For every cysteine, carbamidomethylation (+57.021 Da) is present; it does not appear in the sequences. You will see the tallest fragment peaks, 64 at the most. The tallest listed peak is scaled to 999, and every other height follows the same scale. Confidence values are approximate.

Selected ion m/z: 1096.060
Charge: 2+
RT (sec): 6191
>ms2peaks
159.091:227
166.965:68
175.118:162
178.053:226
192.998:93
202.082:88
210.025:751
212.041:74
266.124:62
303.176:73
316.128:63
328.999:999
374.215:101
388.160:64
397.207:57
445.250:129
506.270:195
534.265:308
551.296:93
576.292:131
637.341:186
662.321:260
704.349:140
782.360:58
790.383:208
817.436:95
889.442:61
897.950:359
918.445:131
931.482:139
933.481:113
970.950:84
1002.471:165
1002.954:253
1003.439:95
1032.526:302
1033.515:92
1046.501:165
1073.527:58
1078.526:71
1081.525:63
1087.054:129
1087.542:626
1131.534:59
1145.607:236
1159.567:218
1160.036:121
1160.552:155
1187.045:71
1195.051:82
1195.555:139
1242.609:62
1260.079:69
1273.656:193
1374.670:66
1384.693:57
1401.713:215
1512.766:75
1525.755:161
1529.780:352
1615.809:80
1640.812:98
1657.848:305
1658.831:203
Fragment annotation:
ion	m/z
y1+	175.12
y2+	303.18
y3+	374.22
y4+	445.25
y5+	576.29
y6+	704.35
y7+	817.44
y8+	931.48
y9+	1032.53
y10+	1145.61
y11+	1273.66
y11++	637.34
y12+	1401.71
y13+	1529.78
y14+	1657.85
y15++	897.95
y16++	933.48
b4+	397.21
b5+	534.27
b6+	662.32
b7+	790.38
b8+	918.45
b9+	1046.50
b10+	1159.57
b12+	1374.67
b14+	1615.81
y12-NH3+	1384.69
y13-NH3+	1512.77
y14-NH3+	1640.81
y15-NH3++	889.44
b11-H2O+	1242.61
a5+	506.27
prec-H2O++	1087.05
prec-NH3++	1087.54
internal HQ	266.12
Peptide: [Gln->pyro-Glu]-QTIAHQQQQLTNLQMAAQR
Estimated confidence: firm
Formula: C91H151N31O30S
Calculated monoisotopic mass: 2190.0964 Da
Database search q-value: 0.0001
Precursor neutral mass: 2190.105 Da
Order not shown by the fragments: Q1-I3

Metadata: The study's record names Homo sapiens and Mus musculus. Peptides were generated by digestion with trypsin. The data come from Q Exactive.